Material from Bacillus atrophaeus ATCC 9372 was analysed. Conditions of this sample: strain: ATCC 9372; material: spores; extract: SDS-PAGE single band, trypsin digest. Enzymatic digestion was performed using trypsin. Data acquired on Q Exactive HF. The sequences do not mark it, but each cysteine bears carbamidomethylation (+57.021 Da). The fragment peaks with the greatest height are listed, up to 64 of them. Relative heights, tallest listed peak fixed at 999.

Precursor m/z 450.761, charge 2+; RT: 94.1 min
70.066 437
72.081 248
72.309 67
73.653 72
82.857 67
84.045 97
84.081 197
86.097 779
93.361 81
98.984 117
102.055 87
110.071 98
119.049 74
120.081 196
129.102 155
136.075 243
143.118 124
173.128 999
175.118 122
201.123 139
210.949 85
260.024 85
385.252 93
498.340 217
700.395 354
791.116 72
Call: SLSDLLPR
Conf.: 99%
PTMs: none
Chemical formula: C39H69N11O13
Theoretical neutral mass: 899.5076 Da
Intensity explained: 59%
Cleavages seen: 4 of 7
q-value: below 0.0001
Species: Bacillus atrophaeus
Measured neutral mass: 899.507 Da
Residues whose order the peaks leave open: S1-L2, S3-D4, L6-P7
Assignments: {"Imm-P": 70.066, "Imm-L/I": 86.097, "a2": 173.128, "y1": 175.118, "b2": 201.123, "y3": 385.252, "y4": 498.340, "y6": 700.395}